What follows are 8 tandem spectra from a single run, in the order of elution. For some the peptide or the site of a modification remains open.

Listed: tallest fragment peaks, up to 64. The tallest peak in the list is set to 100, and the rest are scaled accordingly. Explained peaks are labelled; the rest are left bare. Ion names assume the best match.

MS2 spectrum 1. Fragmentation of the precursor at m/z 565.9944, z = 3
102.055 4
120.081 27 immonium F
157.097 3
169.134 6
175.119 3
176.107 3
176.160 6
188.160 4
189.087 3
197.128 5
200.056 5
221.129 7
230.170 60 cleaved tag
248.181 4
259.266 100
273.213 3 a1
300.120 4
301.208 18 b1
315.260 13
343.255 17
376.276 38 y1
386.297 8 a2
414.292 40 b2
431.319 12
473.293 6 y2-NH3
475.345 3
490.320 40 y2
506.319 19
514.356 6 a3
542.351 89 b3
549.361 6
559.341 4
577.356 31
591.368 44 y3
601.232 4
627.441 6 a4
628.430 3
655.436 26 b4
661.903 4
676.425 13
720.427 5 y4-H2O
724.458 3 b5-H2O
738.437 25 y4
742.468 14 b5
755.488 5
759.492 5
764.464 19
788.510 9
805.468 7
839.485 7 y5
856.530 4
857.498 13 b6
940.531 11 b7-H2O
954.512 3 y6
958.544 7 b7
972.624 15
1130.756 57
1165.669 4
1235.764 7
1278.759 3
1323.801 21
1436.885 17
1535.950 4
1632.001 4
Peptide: (tmt)-AIQISN(deam)TFTNK(tmt) - firm
Monoisotopic mass: 1694.9609 Da | Bonds covered: 10 of 10 | Species: Bacillus subtilis | Observed mass: 1694.961 Da

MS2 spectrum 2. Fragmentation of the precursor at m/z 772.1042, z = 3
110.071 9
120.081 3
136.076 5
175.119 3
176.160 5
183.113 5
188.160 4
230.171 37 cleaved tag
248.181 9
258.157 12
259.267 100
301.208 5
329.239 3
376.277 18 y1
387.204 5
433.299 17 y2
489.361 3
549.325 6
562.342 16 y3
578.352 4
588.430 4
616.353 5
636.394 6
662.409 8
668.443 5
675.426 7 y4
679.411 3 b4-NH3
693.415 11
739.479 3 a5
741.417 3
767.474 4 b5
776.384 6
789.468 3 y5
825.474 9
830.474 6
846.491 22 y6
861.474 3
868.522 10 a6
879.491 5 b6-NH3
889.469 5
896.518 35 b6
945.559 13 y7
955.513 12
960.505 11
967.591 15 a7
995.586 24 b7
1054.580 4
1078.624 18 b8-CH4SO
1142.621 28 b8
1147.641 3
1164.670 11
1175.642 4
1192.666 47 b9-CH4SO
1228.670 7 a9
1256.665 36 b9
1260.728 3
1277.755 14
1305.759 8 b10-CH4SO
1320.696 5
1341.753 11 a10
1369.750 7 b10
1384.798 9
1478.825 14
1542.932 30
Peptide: (tmt)-RPNVAEVM(ox)NIVGNIEGK(tmt) - firm
Monoisotopic mass: 2313.2880 Da | Bonds covered: 12 of 16 | Species: Bacillus subtilis | Observed mass: 2313.291 Da | Cleavage: one end was not made by the enzyme

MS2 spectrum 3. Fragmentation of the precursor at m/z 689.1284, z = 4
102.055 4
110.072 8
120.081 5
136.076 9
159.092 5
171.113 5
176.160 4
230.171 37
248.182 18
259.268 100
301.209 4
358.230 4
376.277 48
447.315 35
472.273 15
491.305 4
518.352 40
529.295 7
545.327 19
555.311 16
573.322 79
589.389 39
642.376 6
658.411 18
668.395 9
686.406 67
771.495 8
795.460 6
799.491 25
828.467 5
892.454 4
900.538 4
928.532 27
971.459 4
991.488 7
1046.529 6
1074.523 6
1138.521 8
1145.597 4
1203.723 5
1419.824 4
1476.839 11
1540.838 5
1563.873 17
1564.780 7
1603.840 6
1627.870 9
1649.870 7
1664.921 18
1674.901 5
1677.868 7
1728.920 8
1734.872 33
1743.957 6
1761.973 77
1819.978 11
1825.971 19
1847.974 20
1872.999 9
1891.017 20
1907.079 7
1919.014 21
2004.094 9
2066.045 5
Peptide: unidentified
Observed mass: 2752.484 Da

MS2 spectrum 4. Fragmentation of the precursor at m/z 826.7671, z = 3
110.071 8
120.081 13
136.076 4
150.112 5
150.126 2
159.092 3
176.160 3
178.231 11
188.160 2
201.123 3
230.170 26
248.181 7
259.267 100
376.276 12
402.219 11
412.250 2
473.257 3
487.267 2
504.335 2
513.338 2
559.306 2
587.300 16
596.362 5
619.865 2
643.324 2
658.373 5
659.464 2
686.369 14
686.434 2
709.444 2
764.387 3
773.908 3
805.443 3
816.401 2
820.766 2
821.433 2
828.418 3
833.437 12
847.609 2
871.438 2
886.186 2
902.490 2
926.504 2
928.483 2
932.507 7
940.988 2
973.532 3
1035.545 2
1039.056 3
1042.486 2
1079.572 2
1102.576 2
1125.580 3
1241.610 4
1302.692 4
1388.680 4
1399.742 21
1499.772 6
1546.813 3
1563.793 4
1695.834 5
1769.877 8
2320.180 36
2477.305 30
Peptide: unassigned
Observed mass: 2477.279 Da

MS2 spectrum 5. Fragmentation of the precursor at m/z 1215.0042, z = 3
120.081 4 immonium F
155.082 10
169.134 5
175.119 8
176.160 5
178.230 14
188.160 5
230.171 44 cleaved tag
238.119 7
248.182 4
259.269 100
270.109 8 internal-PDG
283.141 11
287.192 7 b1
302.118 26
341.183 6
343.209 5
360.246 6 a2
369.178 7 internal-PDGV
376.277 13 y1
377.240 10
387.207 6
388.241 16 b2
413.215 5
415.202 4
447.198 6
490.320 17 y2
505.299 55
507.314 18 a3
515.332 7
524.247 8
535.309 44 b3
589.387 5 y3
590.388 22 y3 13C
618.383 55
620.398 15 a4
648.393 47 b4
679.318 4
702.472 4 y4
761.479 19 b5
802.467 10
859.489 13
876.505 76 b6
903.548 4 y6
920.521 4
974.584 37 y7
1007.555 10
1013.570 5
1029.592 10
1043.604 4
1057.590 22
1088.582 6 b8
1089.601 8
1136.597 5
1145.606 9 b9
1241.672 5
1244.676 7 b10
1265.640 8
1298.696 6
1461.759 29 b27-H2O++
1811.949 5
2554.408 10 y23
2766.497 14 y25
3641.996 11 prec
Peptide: (tmt)-GTFIIDPDGVIQTVEINAGGIGRDASNLVNK(tmt) selected as M+1 - firm
Monoisotopic mass: 3640.9830 Da | Bonds covered: 15 of 30 | Species: Bacillus subtilis | Observed mass: 3641.991 Da (M+1 peak)

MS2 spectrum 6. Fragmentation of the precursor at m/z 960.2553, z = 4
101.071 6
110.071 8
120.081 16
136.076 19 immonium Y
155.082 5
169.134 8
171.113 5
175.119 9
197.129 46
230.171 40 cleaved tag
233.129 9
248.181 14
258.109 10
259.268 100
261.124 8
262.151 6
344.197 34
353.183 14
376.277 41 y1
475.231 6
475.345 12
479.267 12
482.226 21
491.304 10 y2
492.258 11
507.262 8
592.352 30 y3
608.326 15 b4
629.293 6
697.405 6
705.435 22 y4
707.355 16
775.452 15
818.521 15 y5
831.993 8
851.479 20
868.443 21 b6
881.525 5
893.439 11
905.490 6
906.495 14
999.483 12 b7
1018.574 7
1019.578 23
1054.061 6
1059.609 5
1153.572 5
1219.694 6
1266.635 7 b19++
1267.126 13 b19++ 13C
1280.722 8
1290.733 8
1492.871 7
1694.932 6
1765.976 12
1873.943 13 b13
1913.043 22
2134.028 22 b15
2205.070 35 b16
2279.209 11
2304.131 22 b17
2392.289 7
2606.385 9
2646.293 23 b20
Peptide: (tmt)-GYASPYMVTDSDK(tmt)MEAVLDNPYILITDK(tmt) selected as M+1 - firm
Monoisotopic mass: 3835.9873 Da | Bonds covered: 14 of 27 | Observed mass: 3836.992 Da (M+1 peak)

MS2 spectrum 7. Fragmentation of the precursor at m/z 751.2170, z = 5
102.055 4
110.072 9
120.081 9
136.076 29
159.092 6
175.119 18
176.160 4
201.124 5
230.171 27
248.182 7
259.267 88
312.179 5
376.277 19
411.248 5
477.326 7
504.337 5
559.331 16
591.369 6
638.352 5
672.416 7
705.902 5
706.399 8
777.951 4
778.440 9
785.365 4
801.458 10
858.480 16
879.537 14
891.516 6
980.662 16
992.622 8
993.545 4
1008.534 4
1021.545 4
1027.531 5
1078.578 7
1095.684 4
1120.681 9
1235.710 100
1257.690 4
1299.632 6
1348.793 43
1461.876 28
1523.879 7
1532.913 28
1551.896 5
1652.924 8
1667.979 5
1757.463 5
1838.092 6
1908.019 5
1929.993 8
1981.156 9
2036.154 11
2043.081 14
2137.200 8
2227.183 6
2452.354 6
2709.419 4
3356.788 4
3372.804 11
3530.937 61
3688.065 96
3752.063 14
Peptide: unknown
Observed mass: 3751.049 Da

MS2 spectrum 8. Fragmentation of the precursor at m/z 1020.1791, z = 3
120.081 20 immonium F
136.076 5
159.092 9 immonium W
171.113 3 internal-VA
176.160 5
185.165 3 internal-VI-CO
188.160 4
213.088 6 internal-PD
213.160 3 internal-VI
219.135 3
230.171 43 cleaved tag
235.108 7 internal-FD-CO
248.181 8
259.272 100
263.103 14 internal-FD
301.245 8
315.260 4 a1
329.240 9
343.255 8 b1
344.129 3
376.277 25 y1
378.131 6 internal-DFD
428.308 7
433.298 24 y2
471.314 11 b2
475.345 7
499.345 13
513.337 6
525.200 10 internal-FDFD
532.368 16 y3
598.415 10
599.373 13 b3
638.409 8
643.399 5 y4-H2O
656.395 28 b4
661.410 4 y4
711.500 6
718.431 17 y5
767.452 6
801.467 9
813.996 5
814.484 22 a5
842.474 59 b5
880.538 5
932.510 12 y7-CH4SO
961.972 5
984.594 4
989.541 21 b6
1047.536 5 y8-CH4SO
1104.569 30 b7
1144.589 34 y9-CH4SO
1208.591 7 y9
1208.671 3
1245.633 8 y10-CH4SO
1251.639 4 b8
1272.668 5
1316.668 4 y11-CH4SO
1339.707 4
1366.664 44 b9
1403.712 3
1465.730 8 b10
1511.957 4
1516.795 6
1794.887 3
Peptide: (tmt)-IQQGWFDFDVIVATPDM(ox)MGEVGK(tmt) selected as M+1 - tentative or (tmt)-IQQGWFDFDVIVATPDMM(ox)GEVGK(tmt) selected as M+1 - speculative
These differ only in where the modification sits.
Species: Bacillus subtilis | Observed mass: 3057.515 Da (M+1 peak)

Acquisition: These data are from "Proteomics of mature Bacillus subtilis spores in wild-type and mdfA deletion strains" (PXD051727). The material is from Bacillus subtilis PY79. Sample details: strain: PY79; material: mature spores; extract: high pH reversed-phase peptide fraction; fraction: 5. Proteolytic enzyme: trypsin. Analysis was carried out on Orbitrap Fusion.